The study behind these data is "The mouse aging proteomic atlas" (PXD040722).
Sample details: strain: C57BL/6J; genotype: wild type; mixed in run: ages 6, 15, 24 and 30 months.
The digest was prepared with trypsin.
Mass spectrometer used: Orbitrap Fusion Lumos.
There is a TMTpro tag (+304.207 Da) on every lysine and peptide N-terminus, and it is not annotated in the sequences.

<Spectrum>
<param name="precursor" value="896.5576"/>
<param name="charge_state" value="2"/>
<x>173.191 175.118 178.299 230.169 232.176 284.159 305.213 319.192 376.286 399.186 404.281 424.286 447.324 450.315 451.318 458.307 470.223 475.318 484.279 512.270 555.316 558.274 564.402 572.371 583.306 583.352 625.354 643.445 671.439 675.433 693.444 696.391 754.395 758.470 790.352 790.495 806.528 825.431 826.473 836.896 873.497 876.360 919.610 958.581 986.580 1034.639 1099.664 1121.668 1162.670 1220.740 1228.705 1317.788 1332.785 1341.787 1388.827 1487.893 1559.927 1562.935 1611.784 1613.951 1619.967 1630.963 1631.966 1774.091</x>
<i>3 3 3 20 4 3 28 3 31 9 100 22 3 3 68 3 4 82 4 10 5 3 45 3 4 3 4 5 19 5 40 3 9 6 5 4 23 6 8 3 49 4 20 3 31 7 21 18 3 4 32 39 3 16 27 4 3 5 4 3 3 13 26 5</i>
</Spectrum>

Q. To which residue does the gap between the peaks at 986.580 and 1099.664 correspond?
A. Delta = 113.084; match: leucine or isoleucine (L/I) (residue mass 113.084).

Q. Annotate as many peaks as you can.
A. 451.32 (y1 +K) | 564.40 (y2 +I) | 693.44 (y3 +E) | 806.53 (y4 +I) | 919.61 (y5 +I) | 1034.64 (y6 +D) | 1121.67 (y7 +S) | 1220.74 (y8 +V) | 1317.79 (y9 +P) | 1388.83 (y10 +A) | 404.28 (b1 +V) | 475.32 (b2 +A) | 572.37 (b3 +P) | 671.44 (b4 +V) | 758.47 (b5 +S) | 873.50 (b6 +D) | 986.58 (b7 +I) | 1099.66 (b8 +I) | 1228.71 (b9 +E) | 1341.79 (b10 +I) | 675.43 (y3-H2O) | 376.29 (a1) | 447.32 (a2) | 643.45 (a4) | 958.58 (a7) | 284.16 (int(PVS)) | 399.19 (int(PVSD)) | 512.27 (int(PVSDI)) | 625.35 (int(PVSDII)) | 305.21 (tag ion)

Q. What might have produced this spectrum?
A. VAPVSDIIEIK
Posterior probability: 99%

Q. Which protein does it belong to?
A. Electron transfer flavoprotein subunit alpha, mitochondrial (Etfa, Q99LC5), residues 129 to 139.

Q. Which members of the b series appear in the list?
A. b1, b2, b3, b4, b5, b6, b7, b8, b9 and b10.

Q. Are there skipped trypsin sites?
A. Zero missed sites.

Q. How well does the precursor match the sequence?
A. Calc. m/z 896.5574, error +0.2 ppm.